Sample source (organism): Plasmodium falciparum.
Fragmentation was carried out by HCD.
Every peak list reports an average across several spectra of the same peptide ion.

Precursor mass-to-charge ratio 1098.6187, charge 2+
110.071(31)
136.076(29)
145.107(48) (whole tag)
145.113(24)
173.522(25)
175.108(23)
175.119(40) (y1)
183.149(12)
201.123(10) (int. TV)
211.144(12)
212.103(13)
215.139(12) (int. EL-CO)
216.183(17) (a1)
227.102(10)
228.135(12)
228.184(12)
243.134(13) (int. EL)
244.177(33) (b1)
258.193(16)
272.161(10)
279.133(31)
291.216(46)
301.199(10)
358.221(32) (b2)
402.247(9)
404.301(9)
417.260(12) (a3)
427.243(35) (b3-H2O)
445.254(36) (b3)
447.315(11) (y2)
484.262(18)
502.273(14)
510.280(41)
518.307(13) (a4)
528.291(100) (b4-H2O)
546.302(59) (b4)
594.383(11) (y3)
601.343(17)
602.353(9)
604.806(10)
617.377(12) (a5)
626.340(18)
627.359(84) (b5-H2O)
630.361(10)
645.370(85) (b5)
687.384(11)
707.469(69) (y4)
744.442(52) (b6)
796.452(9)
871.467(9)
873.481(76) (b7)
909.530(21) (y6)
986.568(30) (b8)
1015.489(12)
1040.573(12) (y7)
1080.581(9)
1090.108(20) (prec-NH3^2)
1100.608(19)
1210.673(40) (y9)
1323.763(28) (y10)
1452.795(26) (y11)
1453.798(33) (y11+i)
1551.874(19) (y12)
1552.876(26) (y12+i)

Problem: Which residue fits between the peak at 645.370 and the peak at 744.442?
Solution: Spacing 99.072 -> valine (V), residue mass 99.068.

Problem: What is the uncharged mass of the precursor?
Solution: Taking the proton mass 1.00728 off the m/z and then multiplying by 2 gives 2195.223 Da.

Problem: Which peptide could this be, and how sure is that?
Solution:
1. (+144.10)-VNSTVVELLGMSDLFK(+144.10)R | 99%

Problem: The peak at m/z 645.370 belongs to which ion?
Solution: m/z 645.370 is due to b5, that is, the first 5 residues (VNSTV), charge 1+.

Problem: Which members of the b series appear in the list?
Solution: b1, b2, b3, b4, b5, b6, b7 and b8.

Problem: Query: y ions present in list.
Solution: y1, y2, y3, y4, y6, y7, y9, y10, y11 and y12.